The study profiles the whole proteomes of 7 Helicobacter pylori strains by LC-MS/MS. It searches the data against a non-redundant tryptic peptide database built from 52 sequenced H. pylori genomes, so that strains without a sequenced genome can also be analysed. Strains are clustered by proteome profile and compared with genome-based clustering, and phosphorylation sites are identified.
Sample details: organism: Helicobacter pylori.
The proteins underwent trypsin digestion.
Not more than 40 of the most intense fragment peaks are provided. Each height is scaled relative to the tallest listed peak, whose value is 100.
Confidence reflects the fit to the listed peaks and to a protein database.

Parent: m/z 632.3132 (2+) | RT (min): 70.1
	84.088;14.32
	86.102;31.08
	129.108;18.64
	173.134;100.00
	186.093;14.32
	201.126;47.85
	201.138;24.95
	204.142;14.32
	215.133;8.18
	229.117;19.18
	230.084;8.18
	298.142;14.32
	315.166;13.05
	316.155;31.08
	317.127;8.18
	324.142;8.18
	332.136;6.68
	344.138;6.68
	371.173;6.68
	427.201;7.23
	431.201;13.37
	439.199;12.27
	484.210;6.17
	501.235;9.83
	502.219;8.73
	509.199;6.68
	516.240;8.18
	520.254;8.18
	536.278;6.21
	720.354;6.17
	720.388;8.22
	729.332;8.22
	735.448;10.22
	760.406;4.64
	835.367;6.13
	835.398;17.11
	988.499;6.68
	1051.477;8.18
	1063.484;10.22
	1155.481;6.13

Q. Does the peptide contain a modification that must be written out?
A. No modification to report.

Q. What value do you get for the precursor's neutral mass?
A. From (m/z − 1.00728) × 2 we get 1262.612 Da.

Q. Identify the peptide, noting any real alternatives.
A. SLDIDSLNAMKG
Probability correct: 99%

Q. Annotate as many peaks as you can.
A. 173.134: a2+, 186.093: int NA, 201.126: b2+, 204.142: y2+, 229.117: int LD, 298.142: b3-H2O+, 315.166: int SLN, 316.155: b3+, 317.127: int NAM, 520.254: y5+, 720.388: y7+, 835.398: y8+, 1063.484: y10+

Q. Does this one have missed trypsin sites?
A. 1 left uncut: after K11.